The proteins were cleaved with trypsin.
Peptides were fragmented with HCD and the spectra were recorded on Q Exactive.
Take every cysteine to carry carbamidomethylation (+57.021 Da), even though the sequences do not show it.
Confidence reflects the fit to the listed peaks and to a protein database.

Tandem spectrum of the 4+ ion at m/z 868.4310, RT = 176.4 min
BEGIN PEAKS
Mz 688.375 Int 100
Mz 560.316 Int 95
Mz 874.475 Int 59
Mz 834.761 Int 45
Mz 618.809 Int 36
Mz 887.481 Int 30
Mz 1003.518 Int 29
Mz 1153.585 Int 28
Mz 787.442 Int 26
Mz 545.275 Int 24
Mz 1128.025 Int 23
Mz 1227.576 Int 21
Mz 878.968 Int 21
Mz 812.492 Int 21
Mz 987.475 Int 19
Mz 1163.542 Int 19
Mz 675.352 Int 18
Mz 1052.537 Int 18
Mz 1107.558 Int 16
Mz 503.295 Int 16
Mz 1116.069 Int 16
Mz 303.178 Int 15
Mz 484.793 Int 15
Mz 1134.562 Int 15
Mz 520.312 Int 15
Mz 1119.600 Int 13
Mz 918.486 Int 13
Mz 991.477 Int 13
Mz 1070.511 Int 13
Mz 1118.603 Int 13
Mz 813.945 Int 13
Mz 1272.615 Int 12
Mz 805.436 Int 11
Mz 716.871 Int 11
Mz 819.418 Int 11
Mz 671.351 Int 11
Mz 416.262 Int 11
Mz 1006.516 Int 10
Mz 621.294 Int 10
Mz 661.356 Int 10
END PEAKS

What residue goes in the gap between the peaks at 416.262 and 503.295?
Observed difference: 87.033. Matching residue: serine (S). Residue mass: 87.032.

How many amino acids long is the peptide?
The peptide has 33 residues.

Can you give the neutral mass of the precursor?
The value is 3469.695 Da, the product of (m/z − 1.00728) and 4.

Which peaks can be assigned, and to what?
303.178 = y2, 416.262 = y3, 503.295 = y4, 560.316 = y5, 688.375 = y6, 787.442 = y7, 874.475 = y8, 1003.518 = y9, 1134.562 = y10, 991.477 = y18++, 1070.511 = y20++, 1128.025 = y21++, 1163.542 = y22++, 1227.576 = y24++, 671.351 = y6-NH3

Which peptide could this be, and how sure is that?
(ac)-M(ox)KSVITTVVGAADSASRFPSASDMESVQGSIQR (0.90); M(ox)K(ac)SVITTVVGAADSASRFPSASDMESVQGSIQR (0.05)